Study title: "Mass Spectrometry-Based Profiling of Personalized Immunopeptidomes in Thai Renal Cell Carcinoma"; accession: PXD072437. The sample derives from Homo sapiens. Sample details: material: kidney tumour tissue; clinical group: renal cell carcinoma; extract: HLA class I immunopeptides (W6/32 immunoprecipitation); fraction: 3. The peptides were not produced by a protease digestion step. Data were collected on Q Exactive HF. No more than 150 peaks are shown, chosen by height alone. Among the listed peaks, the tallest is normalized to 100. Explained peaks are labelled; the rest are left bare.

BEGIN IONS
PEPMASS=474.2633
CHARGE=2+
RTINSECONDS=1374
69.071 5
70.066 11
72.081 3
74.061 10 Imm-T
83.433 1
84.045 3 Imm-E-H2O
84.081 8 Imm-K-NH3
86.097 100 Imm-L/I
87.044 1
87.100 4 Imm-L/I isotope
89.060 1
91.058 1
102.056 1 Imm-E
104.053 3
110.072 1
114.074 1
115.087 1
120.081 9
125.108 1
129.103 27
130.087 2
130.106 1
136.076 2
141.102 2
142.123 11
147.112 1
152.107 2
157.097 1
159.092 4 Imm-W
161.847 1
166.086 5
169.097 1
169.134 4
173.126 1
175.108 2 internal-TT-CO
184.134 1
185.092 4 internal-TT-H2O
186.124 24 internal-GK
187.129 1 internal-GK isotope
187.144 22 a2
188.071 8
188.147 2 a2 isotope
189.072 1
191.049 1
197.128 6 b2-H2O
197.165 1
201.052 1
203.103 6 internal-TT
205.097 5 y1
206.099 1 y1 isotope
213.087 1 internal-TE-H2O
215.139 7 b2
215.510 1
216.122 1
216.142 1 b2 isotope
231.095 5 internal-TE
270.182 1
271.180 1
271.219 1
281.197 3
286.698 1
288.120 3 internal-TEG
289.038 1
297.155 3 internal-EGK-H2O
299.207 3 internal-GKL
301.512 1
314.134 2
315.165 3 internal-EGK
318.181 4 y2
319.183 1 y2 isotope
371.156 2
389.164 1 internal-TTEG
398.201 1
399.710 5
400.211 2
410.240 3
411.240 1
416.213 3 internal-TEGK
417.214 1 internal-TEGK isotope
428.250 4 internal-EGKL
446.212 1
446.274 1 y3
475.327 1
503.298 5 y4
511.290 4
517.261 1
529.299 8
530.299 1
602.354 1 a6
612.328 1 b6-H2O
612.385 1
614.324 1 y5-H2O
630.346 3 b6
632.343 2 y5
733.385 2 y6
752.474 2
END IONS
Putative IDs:
* ITTEGKLW | 99%
Modified residues: none
Formula: C44H70N10O13
Share of listed intensity explained: 63%
Observed mass: 946.512 Da
Order taken from the database: I1-T2